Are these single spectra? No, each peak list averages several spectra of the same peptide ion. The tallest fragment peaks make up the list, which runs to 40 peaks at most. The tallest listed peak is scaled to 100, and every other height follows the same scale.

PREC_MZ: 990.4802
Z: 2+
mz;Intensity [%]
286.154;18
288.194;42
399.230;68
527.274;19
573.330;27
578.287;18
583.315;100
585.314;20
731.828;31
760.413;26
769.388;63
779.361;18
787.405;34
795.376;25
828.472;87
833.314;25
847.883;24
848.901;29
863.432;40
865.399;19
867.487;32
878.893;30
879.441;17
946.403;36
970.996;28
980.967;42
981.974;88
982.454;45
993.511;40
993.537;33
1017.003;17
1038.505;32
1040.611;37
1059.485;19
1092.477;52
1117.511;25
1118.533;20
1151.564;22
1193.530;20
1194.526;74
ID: WVLTTWTDDEC[Carbamidomethyl]TAILR, probability 0.90
Calculated mass: 1978.9459 Da | Residues the ladder does not order: W1-V2, T4-W6, E10-I14, L15-R16
Ion assignments: 288.19 y2, 1092.48 y9, 1193.53 y10, 847.88 y14^2, 286.15 b2, 399.23 b3, 787.41 b6, 1118.53 b9, 731.83 y12-H2O^2, 583.32 b5-H2O, 769.39 b6-H2O, 981.97 precursor-NH3^2

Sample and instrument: Material from Zea mays was analysed. The method of fragmentation was CID.